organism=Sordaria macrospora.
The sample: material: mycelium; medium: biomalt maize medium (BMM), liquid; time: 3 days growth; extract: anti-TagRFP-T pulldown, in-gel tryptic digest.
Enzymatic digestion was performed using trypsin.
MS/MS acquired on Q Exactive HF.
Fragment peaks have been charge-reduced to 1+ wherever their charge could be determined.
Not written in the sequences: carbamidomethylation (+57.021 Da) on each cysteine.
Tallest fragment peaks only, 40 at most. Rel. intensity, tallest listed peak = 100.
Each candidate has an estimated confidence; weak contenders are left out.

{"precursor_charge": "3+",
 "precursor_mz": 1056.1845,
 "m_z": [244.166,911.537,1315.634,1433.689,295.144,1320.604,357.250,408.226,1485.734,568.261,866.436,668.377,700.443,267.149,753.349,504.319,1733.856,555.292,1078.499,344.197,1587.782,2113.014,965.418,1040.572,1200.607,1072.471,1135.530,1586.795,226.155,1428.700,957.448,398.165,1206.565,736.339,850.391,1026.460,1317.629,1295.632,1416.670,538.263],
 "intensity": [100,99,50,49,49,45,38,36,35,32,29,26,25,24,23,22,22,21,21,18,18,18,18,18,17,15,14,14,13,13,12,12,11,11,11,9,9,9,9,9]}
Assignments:
| m/z | ion |
|---|---|
| 226.155 | y2-H2O |
| 244.166 | y2 |
| 267.149 | a2 |
| 295.144 | b2 |
| 344.197 | internal PVF |
| 357.250 | y3 |
| 398.165 | internal PAND |
| 408.226 | b3 |
| 504.319 | y4 |
| 555.292 | internal PNPVF |
| 568.261 | b4 |
| 668.377 | internal PNPVFI |
| 700.443 | y6 |
| 736.339 | b6 |
| 850.391 | b7 |
| 911.537 | y8 |
| 965.418 | b8 |
| 1040.572 | y9 |
| 1078.499 | b9 |
| 1135.530 | b10 |
| 1200.607 | y10 |
| 1206.565 | b11 |
| 1315.634 | y11 |
| 1320.604 | b12 |
| 1416.670 | b13-NH3 |
| 1428.700 | y12 |
| 1433.689 | b13 |
| 1485.734 | y13 |
| 1586.795 | y14 |
| 1733.856 | y15 |
Candidate sequences:
- FFICPANDLGANIFTGLDCEPNPVFIPK	99%
Elemental formula: C146H216N34O41S2; Bond coverage: 22 of 27; Measured neutral mass: 3165.532 Da